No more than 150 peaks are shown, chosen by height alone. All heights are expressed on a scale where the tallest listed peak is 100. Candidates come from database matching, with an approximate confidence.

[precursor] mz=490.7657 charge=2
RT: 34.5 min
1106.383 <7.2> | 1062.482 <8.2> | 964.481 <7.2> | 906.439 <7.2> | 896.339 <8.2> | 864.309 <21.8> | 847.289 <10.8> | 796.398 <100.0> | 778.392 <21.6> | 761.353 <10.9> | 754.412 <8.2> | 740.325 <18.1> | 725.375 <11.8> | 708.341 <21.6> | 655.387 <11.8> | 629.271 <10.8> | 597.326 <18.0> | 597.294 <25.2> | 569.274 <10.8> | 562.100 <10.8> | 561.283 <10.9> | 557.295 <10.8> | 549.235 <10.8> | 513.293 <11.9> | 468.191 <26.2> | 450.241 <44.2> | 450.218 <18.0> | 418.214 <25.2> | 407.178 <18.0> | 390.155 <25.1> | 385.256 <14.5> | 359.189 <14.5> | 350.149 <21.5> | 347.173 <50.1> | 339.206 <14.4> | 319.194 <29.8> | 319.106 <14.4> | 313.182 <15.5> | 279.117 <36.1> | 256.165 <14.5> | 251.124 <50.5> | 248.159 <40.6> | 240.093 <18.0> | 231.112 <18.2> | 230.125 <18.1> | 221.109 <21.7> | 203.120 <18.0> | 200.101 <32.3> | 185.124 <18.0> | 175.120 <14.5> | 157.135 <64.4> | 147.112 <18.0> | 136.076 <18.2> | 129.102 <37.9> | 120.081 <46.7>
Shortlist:
- AIAQFMATK [99%]
PTMs: none
Formula: C44H73N11O12S
Theoretical neutral mass: 979.5161 Da
Error: +0.8 ppm
Explained intensity: 43%
Bond coverage: 7 of 8
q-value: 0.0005
Fragment ions: y7 (796.398), a2 (157.135), imm(F) (120.081), y4 (450.241), y2 (248.159), y1-H2O (129.102), y3 (319.194), y5 (597.294), y6-NH3 (708.341), y7-H2O (778.392), internal FMA (350.149), y1 (147.112), b2 (185.124), b3 (256.165), y6 (725.375)

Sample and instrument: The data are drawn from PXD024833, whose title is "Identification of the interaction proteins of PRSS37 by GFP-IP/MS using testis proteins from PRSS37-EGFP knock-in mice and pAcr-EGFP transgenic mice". The sample was obtained from Mus musculus. Recorded for this sample: material: testis; genotype: PRSS37-EGFP knock-in heterozygous; extract: anti-GFP immunoprecipitation. Peptides were produced with trypsin as the protease. Data acquired on TripleTOF 5600.